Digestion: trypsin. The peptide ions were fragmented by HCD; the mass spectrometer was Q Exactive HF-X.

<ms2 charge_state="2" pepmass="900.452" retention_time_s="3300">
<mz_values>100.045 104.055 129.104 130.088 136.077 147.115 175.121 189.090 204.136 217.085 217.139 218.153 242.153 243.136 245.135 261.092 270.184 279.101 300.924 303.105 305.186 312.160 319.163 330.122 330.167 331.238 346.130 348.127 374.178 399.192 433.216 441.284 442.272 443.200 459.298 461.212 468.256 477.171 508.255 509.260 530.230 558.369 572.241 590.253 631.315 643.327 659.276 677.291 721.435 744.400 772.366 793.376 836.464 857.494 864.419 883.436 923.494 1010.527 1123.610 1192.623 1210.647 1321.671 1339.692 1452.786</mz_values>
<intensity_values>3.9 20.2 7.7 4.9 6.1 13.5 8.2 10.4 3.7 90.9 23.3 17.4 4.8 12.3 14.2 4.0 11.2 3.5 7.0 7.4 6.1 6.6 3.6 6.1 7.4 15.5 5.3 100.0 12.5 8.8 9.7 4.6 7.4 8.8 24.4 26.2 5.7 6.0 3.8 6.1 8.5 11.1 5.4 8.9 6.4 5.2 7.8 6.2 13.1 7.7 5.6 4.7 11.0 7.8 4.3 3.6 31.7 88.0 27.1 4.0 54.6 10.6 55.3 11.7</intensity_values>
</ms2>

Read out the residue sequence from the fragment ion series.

The precursor has m/z 900.452 and charge 2+, which gives a neutral mass of 1798.889 Da.

The y ions, taken from the C-terminus, build up from water plus a proton (19.018):
y1 147.115: +128.097 = K
y2 218.153: +71.038 = A
y3 331.238: +113.085 = L/I
y4 459.298: +128.060 = Q
y5 558.369: +99.071 = V
y6 721.435: +163.066 = Y
y7 836.464: +115.029 = D
y8 923.494: +87.030 = S
y9 1010.527: +87.033 = S
y10 1123.610: +113.083 = L/I
y11 1210.647: +87.037 = S
y12 1339.692: +129.045 = E
y13 1452.786: +113.094 = L/I
Last y ion to whole peptide (MH+): 347.11 = a gap, not read here

b series, read from the N-terminus, beginning at a proton (1.007):
b2 217.085: +216.078 = a mass that would fit C + L/I, or D + T, or E + S
b3 348.127: +131.042 = M
b4 461.212: +113.085 = L/I
b5 590.253: +129.041 = E
b6 677.291: +87.038 = S

Combined: <216.078>MLESLSSDYVQLAK. These steps give only the mass of each gap. Mass does not tell L from I, so L stands for either.

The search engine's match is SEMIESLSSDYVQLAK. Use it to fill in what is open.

216.078: SE, 216.075 by calculation
The peptide's calculated mass is 1798.866 Da.

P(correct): 99%
What each peak is: 147.12 [y_1 +K]; 218.15 [y_2 +A]; 331.24 [y_3 +L]; 459.30 [y_4 +Q]; 558.37 [y_5 +V]; 721.44 [y_6 +Y]; 836.46 [y_7 +D]; 923.49 [y_8 +S]; 1010.53 [y_9 +S]; 1123.61 [y_10 +L]; 1210.65 [y_11 +S]; 1339.69 [y_12 +E]; 1452.79 [y_13 +I]; 217.09 [b_2 +SE]; 348.13 [b_3 +M]; 461.21 [b_4 +I]; 590.25 [b_5 +E]; 677.29 [b_6 +S]; 129.10 [y_1-H2O]; 130.09 [y_1-NH3]; 442.27 [y_4-NH3]; 1321.67 [y_12-H2O]; 443.20 [b_4-H2O]; 572.24 [b_5-H2O]; 659.28 [b_6-H2O]; 772.37 [b_7-H2O]; 189.09 [a_2]; 433.22 [a_4]; 217.14 [int(MI-CO)]; 242.15 [int(QL)]; 243.14 [int(IE)]; 245.14 [int(MI)]; 261.09 [int(EM)]; 279.10 [int(DY)]; 374.18 [int(EMI)]; 104.06 [immonium M]; 136.08 [immonium Y]